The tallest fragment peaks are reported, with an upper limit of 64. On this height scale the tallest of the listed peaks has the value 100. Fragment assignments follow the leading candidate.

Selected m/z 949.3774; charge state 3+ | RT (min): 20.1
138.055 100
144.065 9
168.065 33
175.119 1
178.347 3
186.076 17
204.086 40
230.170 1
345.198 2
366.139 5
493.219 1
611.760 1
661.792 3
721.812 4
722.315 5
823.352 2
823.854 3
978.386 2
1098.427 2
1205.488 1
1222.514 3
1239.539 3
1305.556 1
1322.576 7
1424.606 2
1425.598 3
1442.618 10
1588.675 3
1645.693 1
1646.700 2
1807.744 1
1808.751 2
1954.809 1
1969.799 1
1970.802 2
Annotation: y_1 = 175.119 | y_4 = 493.219 | b_1 = 345.198 | HexNAc fragment oxonium = 138.055 | HexNAc fragment oxonium = 144.065 | HexNAc-2H2O oxonium = 168.065 | HexNAc-H2O oxonium = 186.076 | HexNAc oxonium = 204.086 | HexHexNAc oxonium = 366.139 | Y1++ = 721.812 | Y2++ = 823.352 | Y0 = 1239.539 | Y1 = 1442.618 | Y1+Fuc = 1588.675 | Y2 = 1645.693 | Y3 = 1807.744 | Y4 = 1969.799 | cleaved tag = 230.170 | Y1++ isotope = 722.315 | Y2++ isotope = 823.854 | Y2 isotope = 1646.700 | Y3 isotope = 1808.751 | Y4 isotope = 1970.802
Plausible peptides:
1. [TMT6plex]-DAC[Carbamidomethyl]GN[Glycan:HexNAc4Hex4Fuc1]GTC[Carbamidomethyl]R, probability 90%
Modified residues: a TMT 6/10/11-plex tag on the N-terminus, carbamidomethylation on C3, an N-glycan of composition HexNAc4Hex4Fuc1 on N5 and carbamidomethylation on C8
Chemical formula: C105[13C]4H181N20[15N]O62S2
Matched intensity: 90%
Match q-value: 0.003
Observed mass: 2845.110 Da
Order not fixed by the main ion series: A2-N5, G6-C8

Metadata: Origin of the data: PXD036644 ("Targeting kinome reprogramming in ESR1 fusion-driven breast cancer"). Species listed for the study: Homo sapiens and Mus musculus. Sample conditions: material: patient-derived xenograft tumor; clinical group: ER-positive breast cancer; fraction: 04. Peptides were generated by digestion with trypsin. Spectra were recorded on LTQ Orbitrap using HCD fragmentation.